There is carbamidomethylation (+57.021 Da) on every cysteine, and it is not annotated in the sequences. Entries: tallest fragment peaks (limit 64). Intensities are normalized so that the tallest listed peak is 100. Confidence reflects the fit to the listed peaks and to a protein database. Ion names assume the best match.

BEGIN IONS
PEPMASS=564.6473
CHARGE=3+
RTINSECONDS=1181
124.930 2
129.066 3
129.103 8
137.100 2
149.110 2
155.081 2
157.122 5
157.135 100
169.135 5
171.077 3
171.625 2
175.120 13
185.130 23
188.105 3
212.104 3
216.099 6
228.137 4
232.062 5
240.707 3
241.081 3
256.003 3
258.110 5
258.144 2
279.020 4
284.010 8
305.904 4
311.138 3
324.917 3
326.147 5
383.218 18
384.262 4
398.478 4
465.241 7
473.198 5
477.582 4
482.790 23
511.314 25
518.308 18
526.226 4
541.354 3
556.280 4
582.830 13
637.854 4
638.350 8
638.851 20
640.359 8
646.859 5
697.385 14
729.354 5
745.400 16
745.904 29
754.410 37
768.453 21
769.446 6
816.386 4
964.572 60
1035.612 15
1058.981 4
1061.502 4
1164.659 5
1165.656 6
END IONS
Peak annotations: y1 175.120, y3 383.218, y4 511.314, y5 640.359, y6 768.453, y8 964.572, y8^2+ 482.790, y9 1035.612, y9^2+ 518.308, y10 1164.659, y10^2+ 582.830, y11^2+ 646.859, y12^2+ 697.385, y13^2+ 754.410, b2 185.130, y11-H2O^2+ 637.854, y11-NH3^2+ 638.350, y13-H2O^2+ 745.400, y13-NH3^2+ 745.904, a2 157.135, internal-NT-CO 188.105, internal-NT 216.099, internal-IN 228.137, internal-QE 258.110, internal-KE 258.144, y10 iso1 1165.656
Match: AINTQEAPVKEKHAR
Assignment confidence: 0.99
Calculated mass: 1690.9115 Da
Explained intensity: 75%
Protein match: Huntingtin-interacting protein 1-related protein (HIP1R, O75146)
Protein positions: 38-52
Organism: Homo sapiens
Measured neutral mass: 1690.920 Da
Stretches of unproven order: A1-I2, P8-V9, H13-A14

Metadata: Sample from Homo sapiens. Proteolysis was carried out with trypsin. Ions fragmented via HCD.